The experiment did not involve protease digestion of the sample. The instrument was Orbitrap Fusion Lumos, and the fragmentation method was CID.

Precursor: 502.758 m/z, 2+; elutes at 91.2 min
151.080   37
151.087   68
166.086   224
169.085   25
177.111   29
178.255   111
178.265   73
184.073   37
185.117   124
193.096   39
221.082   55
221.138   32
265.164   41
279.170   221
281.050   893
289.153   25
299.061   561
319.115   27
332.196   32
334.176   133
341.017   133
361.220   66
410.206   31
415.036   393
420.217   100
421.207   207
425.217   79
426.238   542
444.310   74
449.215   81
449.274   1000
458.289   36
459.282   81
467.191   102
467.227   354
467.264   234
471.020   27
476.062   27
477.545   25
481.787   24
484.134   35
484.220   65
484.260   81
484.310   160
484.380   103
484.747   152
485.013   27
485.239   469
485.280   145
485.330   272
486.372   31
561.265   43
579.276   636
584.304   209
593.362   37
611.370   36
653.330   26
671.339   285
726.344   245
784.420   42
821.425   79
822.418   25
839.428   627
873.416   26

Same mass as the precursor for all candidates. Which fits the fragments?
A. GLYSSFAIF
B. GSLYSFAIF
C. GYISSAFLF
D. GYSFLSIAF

Best fit: C

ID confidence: 99%
Annotation: 166.086: y(1), 193.096: a(2), 279.170: y(2), 332.196: int AFL, 334.176: b(3), 421.207: b(4), 426.238: y(3), 561.265: b(6)-H2O, 579.276: b(6), 584.304: y(5), 653.330: y(6)-H2O, 671.339: y(6), 726.344: b(7), 784.420: y(7), 821.425: b(8)-H2O, 839.428: b(8)